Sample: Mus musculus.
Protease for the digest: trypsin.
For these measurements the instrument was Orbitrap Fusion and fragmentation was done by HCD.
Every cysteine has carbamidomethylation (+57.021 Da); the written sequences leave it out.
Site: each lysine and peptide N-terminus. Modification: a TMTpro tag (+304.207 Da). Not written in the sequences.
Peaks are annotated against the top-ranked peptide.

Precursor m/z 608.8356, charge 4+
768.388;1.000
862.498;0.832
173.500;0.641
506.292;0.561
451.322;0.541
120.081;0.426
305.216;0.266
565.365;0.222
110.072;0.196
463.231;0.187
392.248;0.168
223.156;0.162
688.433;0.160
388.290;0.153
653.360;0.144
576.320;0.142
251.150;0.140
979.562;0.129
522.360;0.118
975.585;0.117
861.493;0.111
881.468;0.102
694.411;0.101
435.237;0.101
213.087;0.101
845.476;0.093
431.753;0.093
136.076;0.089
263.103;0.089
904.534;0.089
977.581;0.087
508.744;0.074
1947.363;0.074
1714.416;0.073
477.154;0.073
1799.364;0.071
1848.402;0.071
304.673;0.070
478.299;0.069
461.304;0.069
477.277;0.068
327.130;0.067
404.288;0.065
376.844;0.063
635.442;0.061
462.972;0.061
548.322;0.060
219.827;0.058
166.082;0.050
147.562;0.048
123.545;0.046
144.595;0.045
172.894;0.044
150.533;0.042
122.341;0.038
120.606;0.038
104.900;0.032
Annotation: y1 451.322; y2 565.365; y3 694.411; y5 862.498; y5++ 431.753; y6 975.585; b1 392.248; b2 506.292; b3 653.360; b4 768.388; b5 881.468; y5-NH3 845.476; a2 478.299; internal PD 213.087; internal LH-CO 223.156; internal LH 251.150; internal FD 263.103; internal NPD 327.130; internal PDLH 463.231; internal PDLHL 576.320; imm. H 110.072; imm. F 120.081; intact tag 305.216
Top hit: SNFDLNPDLHLPAENK, probability 99%
Formula: C96[13C]14H172N24[15N]4O33; Theoretical neutral mass: 2431.2993 Da; Explained intensity: 65%; Source protein: Nardilysin (Nrdc, Q8BHG1); Taxon: Mus musculus